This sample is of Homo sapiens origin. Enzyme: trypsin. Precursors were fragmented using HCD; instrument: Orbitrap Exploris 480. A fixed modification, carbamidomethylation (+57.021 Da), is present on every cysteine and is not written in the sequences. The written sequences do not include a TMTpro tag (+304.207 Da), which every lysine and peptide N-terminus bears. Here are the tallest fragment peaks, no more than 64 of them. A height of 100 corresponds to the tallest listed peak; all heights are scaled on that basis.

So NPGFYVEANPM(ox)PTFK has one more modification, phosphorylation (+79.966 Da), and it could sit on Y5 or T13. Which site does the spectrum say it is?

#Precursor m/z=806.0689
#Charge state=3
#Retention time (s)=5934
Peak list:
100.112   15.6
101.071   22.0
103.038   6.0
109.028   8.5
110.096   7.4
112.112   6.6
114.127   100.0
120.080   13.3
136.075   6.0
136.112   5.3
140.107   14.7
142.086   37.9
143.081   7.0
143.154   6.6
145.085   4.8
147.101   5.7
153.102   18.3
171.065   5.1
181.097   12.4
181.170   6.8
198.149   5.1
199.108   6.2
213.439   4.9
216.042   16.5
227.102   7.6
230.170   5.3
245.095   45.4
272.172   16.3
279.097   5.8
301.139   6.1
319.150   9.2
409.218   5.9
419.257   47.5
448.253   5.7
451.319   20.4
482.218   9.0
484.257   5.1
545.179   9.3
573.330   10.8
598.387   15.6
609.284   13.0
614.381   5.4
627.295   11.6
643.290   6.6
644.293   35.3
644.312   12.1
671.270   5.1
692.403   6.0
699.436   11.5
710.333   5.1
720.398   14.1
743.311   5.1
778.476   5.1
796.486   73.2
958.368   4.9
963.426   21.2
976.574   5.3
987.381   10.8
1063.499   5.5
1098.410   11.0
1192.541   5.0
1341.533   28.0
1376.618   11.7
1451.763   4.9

The site turns out to be Y5: NPGFY(ph)VEANPM(ox)PTFK. The modification must be on Y5, not on T13, to fit y4 at 796.486, b5 at 963.426 and b9 at 1376.618.

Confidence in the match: 0.99
Ion assignments: {"120.080": "imm(F)", "136.075": "imm(Y)", "216.042": "imm(Y(ph))", "419.257": "b1", "451.319": "y1", "545.179": "int(PGFY(ph))", "573.330": "b3", "598.387": "y2", "692.403": "a4", "699.436": "y3", "720.398": "b4", "778.476": "y4-H2O", "796.486": "y4", "963.426": "b5", "976.574": "y6-CH4SO", "1376.618": "b9"}